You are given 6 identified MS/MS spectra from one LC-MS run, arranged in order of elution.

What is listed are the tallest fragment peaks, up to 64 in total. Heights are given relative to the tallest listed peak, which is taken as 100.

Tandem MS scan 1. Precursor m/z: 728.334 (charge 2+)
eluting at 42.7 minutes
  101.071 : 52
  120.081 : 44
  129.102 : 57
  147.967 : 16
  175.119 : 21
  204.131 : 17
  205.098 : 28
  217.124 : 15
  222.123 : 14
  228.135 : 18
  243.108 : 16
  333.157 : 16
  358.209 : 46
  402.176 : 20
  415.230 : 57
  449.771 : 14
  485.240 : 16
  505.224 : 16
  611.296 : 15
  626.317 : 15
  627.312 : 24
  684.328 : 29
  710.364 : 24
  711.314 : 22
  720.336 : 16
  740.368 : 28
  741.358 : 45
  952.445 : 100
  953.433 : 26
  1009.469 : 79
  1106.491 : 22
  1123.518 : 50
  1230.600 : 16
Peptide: FGQNGPNGGPN[Deamidated]GPGGK
Posterior probability: 0.95
Intensity explained: 69%
Cleavages seen: 10 of 15
Order taken from the database: F1-G2, P6-N7, P10-N11, P13-G14, G15-K16
Ions assigned:
  101.071 : 52 (immonium Q)
  120.081 : 44 (immonium F)
  129.102 : 57 (y1-H2O)
  147.967 : 16 (n/a)
  175.119 : 21 (n/a)
  204.131 : 17 (y2)
  205.098 : 28 (b2)
  217.124 : 15 (n/a)
  222.123 : 14 (n/a)
  228.135 : 18 (n/a)
  243.108 : 16 (internal-QN)
  333.157 : 16 (b3)
  358.209 : 46 (y4)
  402.176 : 20 (n/a)
  415.230 : 57 (y5)
  449.771 : 14 (n/a)
  485.240 : 16 (n/a)
  505.224 : 16 (n/a)
  611.296 : 15 (n/a)
  626.317 : 15 (n/a)
  627.312 : 24 (y7)
  684.328 : 29 (y8)
  710.364 : 24 (n/a)
  711.314 : 22 (n/a)
  720.336 : 16 (n/a)
  740.368 : 28 (n/a)
  741.358 : 45 (y9)
  952.445 : 100 (y11)
  953.433 : 26 (n/a)
  1009.469 : 79 (y12)
  1106.491 : 22 (y13-NH3)
  1123.518 : 50 (y13)
  1230.600 : 16 (n/a)

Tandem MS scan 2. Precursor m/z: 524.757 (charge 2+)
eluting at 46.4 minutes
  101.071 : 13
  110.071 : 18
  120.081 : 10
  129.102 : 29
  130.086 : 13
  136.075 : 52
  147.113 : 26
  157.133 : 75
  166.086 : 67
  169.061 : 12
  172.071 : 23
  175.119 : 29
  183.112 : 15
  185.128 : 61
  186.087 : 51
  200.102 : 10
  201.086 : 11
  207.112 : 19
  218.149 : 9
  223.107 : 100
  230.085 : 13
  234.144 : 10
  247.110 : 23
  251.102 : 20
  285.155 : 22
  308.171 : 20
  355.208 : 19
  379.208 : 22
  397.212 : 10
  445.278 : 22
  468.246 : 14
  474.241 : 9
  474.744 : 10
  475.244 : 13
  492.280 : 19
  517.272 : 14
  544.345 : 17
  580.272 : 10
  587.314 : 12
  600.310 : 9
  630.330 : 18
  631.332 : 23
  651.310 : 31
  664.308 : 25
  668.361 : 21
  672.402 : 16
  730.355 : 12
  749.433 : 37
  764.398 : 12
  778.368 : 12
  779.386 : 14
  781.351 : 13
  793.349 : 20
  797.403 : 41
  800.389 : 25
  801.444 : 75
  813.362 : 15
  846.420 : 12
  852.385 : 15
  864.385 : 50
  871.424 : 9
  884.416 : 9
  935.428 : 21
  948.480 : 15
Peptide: SYETVAYSK at M+1
Posterior probability: 0.95
Intensity explained: 23%
Cleavages seen: 6 of 8
Order taken from the database: S1-Y2, T4-V5
Ions assigned:
  101.071 : 13 (n/a)
  110.071 : 18 (n/a)
  120.081 : 10 (n/a)
  129.102 : 29 (y1-H2O)
  130.086 : 13 (y1-NH3)
  136.075 : 52 (immonium Y)
  147.113 : 26 (y1)
  157.133 : 75 (n/a)
  166.086 : 67 (n/a)
  169.061 : 12 (n/a)
  172.071 : 23 (n/a)
  175.119 : 29 (n/a)
  183.112 : 15 (n/a)
  185.128 : 61 (n/a)
  186.087 : 51 (n/a)
  200.102 : 10 (n/a)
  201.086 : 11 (n/a)
  207.112 : 19 (n/a)
  218.149 : 9 (n/a)
  223.107 : 100 (a2)
  230.085 : 13 (n/a)
  234.144 : 10 (y2)
  247.110 : 23 (n/a)
  251.102 : 20 (b2)
  285.155 : 22 (n/a)
  308.171 : 20 (n/a)
  355.208 : 19 (n/a)
  379.208 : 22 (n/a)
  397.212 : 10 (y3)
  445.278 : 22 (n/a)
  468.246 : 14 (y4)
  474.241 : 9 (n/a)
  474.744 : 10 (n/a)
  475.244 : 13 (n/a)
  492.280 : 19 (n/a)
  517.272 : 14 (n/a)
  544.345 : 17 (n/a)
  580.272 : 10 (n/a)
  587.314 : 12 (n/a)
  600.310 : 9 (n/a)
  630.330 : 18 (n/a)
  631.332 : 23 (n/a)
  651.310 : 31 (n/a)
  664.308 : 25 (n/a)
  668.361 : 21 (y6)
  672.402 : 16 (n/a)
  730.355 : 12 (n/a)
  749.433 : 37 (n/a)
  764.398 : 12 (n/a)
  778.368 : 12 (n/a)
  779.386 : 14 (y7-H2O)
  781.351 : 13 (n/a)
  793.349 : 20 (n/a)
  797.403 : 41 (y7)
  800.389 : 25 (n/a)
  801.444 : 75 (n/a)
  813.362 : 15 (n/a)
  846.420 : 12 (n/a)
  852.385 : 15 (n/a)
  864.385 : 50 (n/a)
  871.424 : 9 (n/a)
  884.416 : 9 (n/a)
  935.428 : 21 (n/a)
  948.480 : 15 (n/a)

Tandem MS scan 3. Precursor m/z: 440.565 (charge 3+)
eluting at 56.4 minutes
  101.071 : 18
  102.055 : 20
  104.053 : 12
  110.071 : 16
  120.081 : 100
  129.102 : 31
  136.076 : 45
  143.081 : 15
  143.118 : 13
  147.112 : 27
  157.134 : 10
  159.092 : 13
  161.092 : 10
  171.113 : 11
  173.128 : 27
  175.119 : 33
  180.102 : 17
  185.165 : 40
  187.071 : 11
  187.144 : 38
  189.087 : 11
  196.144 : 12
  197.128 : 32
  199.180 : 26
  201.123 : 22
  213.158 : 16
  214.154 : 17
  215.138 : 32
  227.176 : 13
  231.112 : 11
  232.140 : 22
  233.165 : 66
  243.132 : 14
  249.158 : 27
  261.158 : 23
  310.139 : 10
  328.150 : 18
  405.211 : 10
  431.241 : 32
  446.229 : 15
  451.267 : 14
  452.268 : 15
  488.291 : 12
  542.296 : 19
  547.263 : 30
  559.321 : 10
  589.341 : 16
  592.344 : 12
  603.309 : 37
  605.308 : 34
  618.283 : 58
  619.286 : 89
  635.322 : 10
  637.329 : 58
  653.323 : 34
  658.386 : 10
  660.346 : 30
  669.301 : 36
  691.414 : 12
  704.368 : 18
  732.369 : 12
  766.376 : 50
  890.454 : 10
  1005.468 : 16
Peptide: VTIDWDTGQRK at M+1
Posterior probability: 0.90
Intensity explained: 13%
Cleavages seen: 7 of 10
Taxon: Rhizobium johnstonii
Order taken from the database: V1-T2, G8-R10
Ions assigned:
  101.071 : 18 (immonium Q)
  102.055 : 20 (n/a)
  104.053 : 12 (n/a)
  110.071 : 16 (n/a)
  120.081 : 100 (n/a)
  129.102 : 31 (y1-H2O)
  136.076 : 45 (n/a)
  143.081 : 15 (n/a)
  143.118 : 13 (n/a)
  147.112 : 27 (y1)
  157.134 : 10 (n/a)
  159.092 : 13 (immonium W)
  161.092 : 10 (n/a)
  171.113 : 11 (n/a)
  173.128 : 27 (a2)
  175.119 : 33 (n/a)
  180.102 : 17 (n/a)
  185.165 : 40 (n/a)
  187.071 : 11 (n/a)
  187.144 : 38 (n/a)
  189.087 : 11 (n/a)
  196.144 : 12 (n/a)
  197.128 : 32 (n/a)
  199.180 : 26 (n/a)
  201.123 : 22 (b2)
  213.158 : 16 (n/a)
  214.154 : 17 (n/a)
  215.138 : 32 (n/a)
  227.176 : 13 (n/a)
  231.112 : 11 (n/a)
  232.140 : 22 (n/a)
  233.165 : 66 (n/a)
  243.132 : 14 (n/a)
  249.158 : 27 (n/a)
  261.158 : 23 (n/a)
  310.139 : 10 (n/a)
  328.150 : 18 (n/a)
  405.211 : 10 (n/a)
  431.241 : 32 (n/a)
  446.229 : 15 (n/a)
  451.267 : 14 (n/a)
  452.268 : 15 (n/a)
  488.291 : 12 (y4)
  542.296 : 19 (n/a)
  547.263 : 30 (n/a)
  559.321 : 10 (n/a)
  589.341 : 16 (y5)
  592.344 : 12 (n/a)
  603.309 : 37 (n/a)
  605.308 : 34 (n/a)
  618.283 : 58 (n/a)
  619.286 : 89 (n/a)
  635.322 : 10 (n/a)
  637.329 : 58 (n/a)
  653.323 : 34 (n/a)
  658.386 : 10 (n/a)
  660.346 : 30 (n/a)
  669.301 : 36 (n/a)
  691.414 : 12 (n/a)
  704.368 : 18 (y6)
  732.369 : 12 (n/a)
  766.376 : 50 (n/a)
  890.454 : 10 (y7)
  1005.468 : 16 (y8)

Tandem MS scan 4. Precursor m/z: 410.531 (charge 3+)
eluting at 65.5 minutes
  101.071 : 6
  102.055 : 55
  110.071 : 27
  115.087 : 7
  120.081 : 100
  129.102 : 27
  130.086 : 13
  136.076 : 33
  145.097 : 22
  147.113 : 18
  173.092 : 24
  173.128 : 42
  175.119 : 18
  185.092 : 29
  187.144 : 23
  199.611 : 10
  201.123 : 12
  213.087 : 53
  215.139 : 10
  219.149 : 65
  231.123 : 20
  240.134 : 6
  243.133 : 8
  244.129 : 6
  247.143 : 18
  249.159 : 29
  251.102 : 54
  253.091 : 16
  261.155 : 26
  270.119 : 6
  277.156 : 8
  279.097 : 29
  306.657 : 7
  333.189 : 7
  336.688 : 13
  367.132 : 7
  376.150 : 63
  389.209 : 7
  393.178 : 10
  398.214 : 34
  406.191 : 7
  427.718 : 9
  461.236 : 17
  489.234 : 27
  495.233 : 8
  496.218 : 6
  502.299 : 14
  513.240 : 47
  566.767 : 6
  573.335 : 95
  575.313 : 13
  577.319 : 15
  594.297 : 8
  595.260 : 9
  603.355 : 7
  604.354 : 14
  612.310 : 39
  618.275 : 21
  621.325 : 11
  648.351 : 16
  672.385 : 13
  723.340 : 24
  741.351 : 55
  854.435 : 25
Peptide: PDYIEVDHNK
Posterior probability: 0.99
Intensity explained: 57%
Cleavages seen: 9 of 9
Order taken from the database: none
Ions assigned:
  101.071 : 6 (n/a)
  102.055 : 55 (immonium E)
  110.071 : 27 (immonium H)
  115.087 : 7 (n/a)
  120.081 : 100 (n/a)
  129.102 : 27 (y1-H2O)
  130.086 : 13 (y1-NH3)
  136.076 : 33 (immonium Y)
  145.097 : 22 (n/a)
  147.113 : 18 (y1)
  173.092 : 24 (n/a)
  173.128 : 42 (n/a)
  175.119 : 18 (n/a)
  185.092 : 29 (a2)
  187.144 : 23 (n/a)
  199.611 : 10 (y3^2)
  201.123 : 12 (n/a)
  213.087 : 53 (b2)
  215.139 : 10 (internal-IE-CO)
  219.149 : 65 (n/a)
  231.123 : 20 (n/a)
  240.134 : 6 (n/a)
  243.133 : 8 (internal-IE)
  244.129 : 6 (y2-NH3)
  247.143 : 18 (n/a)
  249.159 : 29 (internal-YI-CO)
  251.102 : 54 (internal-DY-CO)
  253.091 : 16 (internal-DH)
  261.155 : 26 (y2)
  270.119 : 6 (n/a)
  277.156 : 8 (internal-YI)
  279.097 : 29 (internal-DY)
  306.657 : 7 (y5^2)
  333.189 : 7 (n/a)
  336.688 : 13 (n/a)
  367.132 : 7 (n/a)
  376.150 : 63 (b3)
  389.209 : 7 (n/a)
  393.178 : 10 (n/a)
  398.214 : 34 (y3)
  406.191 : 7 (n/a)
  427.718 : 9 (y7^2)
  461.236 : 17 (a4)
  489.234 : 27 (b4)
  495.233 : 8 (y4-H2O)
  496.218 : 6 (y4-NH3)
  502.299 : 14 (n/a)
  513.240 : 47 (y4)
  566.767 : 6 (y9^2)
  573.335 : 95 (n/a)
  575.313 : 13 (n/a)
  577.319 : 15 (n/a)
  594.297 : 8 (y5-H2O)
  595.260 : 9 (n/a)
  603.355 : 7 (n/a)
  604.354 : 14 (n/a)
  612.310 : 39 (y5)
  618.275 : 21 (b5)
  621.325 : 11 (n/a)
  648.351 : 16 (n/a)
  672.385 : 13 (n/a)
  723.340 : 24 (y6-H2O)
  741.351 : 55 (y6)
  854.435 : 25 (y7)

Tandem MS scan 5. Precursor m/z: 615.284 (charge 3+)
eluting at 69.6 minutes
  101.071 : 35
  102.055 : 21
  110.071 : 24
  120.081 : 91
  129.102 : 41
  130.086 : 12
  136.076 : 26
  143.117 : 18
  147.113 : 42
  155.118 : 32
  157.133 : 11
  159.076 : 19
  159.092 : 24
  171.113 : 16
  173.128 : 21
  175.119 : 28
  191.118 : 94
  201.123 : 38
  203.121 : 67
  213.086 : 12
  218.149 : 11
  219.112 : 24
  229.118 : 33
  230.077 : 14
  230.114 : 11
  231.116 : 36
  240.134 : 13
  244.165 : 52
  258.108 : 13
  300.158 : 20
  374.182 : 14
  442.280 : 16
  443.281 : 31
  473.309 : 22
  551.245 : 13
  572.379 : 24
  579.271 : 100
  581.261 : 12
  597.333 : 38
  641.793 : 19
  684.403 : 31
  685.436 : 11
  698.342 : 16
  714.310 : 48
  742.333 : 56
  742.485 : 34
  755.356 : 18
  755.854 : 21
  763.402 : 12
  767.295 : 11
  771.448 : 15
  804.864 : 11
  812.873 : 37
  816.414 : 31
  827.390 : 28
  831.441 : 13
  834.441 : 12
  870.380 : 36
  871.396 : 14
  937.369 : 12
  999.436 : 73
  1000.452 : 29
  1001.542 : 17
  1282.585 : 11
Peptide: AFNDLDEESLKSDTMK at M+1
Posterior probability: 0.90
Intensity explained: 25%
Cleavages seen: 6 of 15
Order taken from the database: A1-F2, D6-K11, S12-M15
Ions assigned:
  101.071 : 35 (n/a)
  102.055 : 21 (immonium E)
  110.071 : 24 (n/a)
  120.081 : 91 (immonium F)
  129.102 : 41 (y1-H2O)
  130.086 : 12 (y1-NH3)
  136.076 : 26 (n/a)
  143.117 : 18 (n/a)
  147.113 : 42 (y1)
  155.118 : 32 (n/a)
  157.133 : 11 (n/a)
  159.076 : 19 (n/a)
  159.092 : 24 (n/a)
  171.113 : 16 (n/a)
  173.128 : 21 (n/a)
  175.119 : 28 (n/a)
  191.118 : 94 (a2)
  201.123 : 38 (n/a)
  203.121 : 67 (n/a)
  213.086 : 12 (n/a)
  218.149 : 11 (n/a)
  219.112 : 24 (b2)
  229.118 : 33 (n/a)
  230.077 : 14 (n/a)
  230.114 : 11 (n/a)
  231.116 : 36 (n/a)
  240.134 : 13 (n/a)
  244.165 : 52 (n/a)
  258.108 : 13 (n/a)
  300.158 : 20 (n/a)
  374.182 : 14 (n/a)
  442.280 : 16 (n/a)
  443.281 : 31 (n/a)
  473.309 : 22 (n/a)
  551.245 : 13 (n/a)
  572.379 : 24 (n/a)
  579.271 : 100 (n/a)
  581.261 : 12 (y5)
  597.333 : 38 (n/a)
  641.793 : 19 (y11^2)
  684.403 : 31 (n/a)
  685.436 : 11 (n/a)
  698.342 : 16 (y12^2)
  714.310 : 48 (n/a)
  742.333 : 56 (n/a)
  742.485 : 34 (n/a)
  755.356 : 18 (n/a)
  755.854 : 21 (y13^2)
  763.402 : 12 (n/a)
  767.295 : 11 (n/a)
  771.448 : 15 (n/a)
  804.864 : 11 (n/a)
  812.873 : 37 (y14^2)
  816.414 : 31 (n/a)
  827.390 : 28 (n/a)
  831.441 : 13 (n/a)
  834.441 : 12 (n/a)
  870.380 : 36 (n/a)
  871.396 : 14 (n/a)
  937.369 : 12 (n/a)
  999.436 : 73 (n/a)
  1000.452 : 29 (n/a)
  1001.542 : 17 (n/a)
  1282.585 : 11 (y11)

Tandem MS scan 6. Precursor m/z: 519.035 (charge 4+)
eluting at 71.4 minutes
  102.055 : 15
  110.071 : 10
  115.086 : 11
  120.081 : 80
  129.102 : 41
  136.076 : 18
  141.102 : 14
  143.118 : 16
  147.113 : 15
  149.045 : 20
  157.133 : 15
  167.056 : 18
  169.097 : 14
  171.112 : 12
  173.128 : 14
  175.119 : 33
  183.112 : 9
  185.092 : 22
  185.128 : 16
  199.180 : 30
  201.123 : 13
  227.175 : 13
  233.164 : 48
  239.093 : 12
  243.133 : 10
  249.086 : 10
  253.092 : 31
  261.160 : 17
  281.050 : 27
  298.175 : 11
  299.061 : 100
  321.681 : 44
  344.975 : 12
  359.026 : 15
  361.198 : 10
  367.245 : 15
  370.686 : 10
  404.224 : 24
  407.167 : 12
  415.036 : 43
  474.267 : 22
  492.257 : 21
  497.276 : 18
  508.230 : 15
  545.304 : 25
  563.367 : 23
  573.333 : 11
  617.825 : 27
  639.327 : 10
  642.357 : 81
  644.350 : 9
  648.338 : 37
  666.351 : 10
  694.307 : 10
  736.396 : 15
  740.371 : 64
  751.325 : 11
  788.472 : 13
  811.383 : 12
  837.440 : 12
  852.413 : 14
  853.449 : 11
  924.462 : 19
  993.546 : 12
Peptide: KVFTFGKPAEEPVPAAVER at M+1
Posterior probability: 0.90
Intensity explained: 24%
Cleavages seen: 6 of 18
Order taken from the database: K1-E11, A16-E18
Ions assigned:
  102.055 : 15 (immonium E)
  110.071 : 10 (n/a)
  115.086 : 11 (n/a)
  120.081 : 80 (immonium F)
  129.102 : 41 (n/a)
  136.076 : 18 (n/a)
  141.102 : 14 (n/a)
  143.118 : 16 (n/a)
  147.113 : 15 (n/a)
  149.045 : 20 (n/a)
  157.133 : 15 (n/a)
  167.056 : 18 (n/a)
  169.097 : 14 (n/a)
  171.112 : 12 (n/a)
  173.128 : 14 (n/a)
  175.119 : 33 (y1)
  183.112 : 9 (n/a)
  185.092 : 22 (n/a)
  185.128 : 16 (n/a)
  199.180 : 30 (n/a)
  201.123 : 13 (n/a)
  227.175 : 13 (n/a)
  233.164 : 48 (n/a)
  239.093 : 12 (n/a)
  243.133 : 10 (n/a)
  249.086 : 10 (n/a)
  253.092 : 31 (n/a)
  261.160 : 17 (n/a)
  281.050 : 27 (n/a)
  298.175 : 11 (n/a)
  299.061 : 100 (n/a)
  321.681 : 44 (y6^2)
  344.975 : 12 (n/a)
  359.026 : 15 (n/a)
  361.198 : 10 (n/a)
  367.245 : 15 (n/a)
  370.686 : 10 (n/a)
  404.224 : 24 (n/a)
  407.167 : 12 (n/a)
  415.036 : 43 (n/a)
  474.267 : 22 (y4)
  492.257 : 21 (n/a)
  497.276 : 18 (n/a)
  508.230 : 15 (n/a)
  545.304 : 25 (y5)
  563.367 : 23 (n/a)
  573.333 : 11 (n/a)
  617.825 : 27 (b11^2)
  639.327 : 10 (n/a)
  642.357 : 81 (y6)
  644.350 : 9 (n/a)
  648.338 : 37 (n/a)
  666.351 : 10 (b12^2)
  694.307 : 10 (n/a)
  736.396 : 15 (n/a)
  740.371 : 64 (n/a)
  751.325 : 11 (n/a)
  788.472 : 13 (n/a)
  811.383 : 12 (n/a)
  837.440 : 12 (n/a)
  852.413 : 14 (n/a)
  853.449 : 11 (n/a)
  924.462 : 19 (n/a)
  993.546 : 12 (n/a)

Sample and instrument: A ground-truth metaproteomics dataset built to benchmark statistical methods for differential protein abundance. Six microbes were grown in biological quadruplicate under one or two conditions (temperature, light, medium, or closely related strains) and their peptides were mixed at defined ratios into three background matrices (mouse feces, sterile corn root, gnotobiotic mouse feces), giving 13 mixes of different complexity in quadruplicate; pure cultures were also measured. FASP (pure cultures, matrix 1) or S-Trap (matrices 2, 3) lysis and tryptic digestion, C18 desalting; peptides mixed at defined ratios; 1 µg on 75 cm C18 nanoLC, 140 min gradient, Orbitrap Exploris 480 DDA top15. The enzyme used for digestion was trypsin. Run on Orbitrap Exploris 480, fragmented with HCD.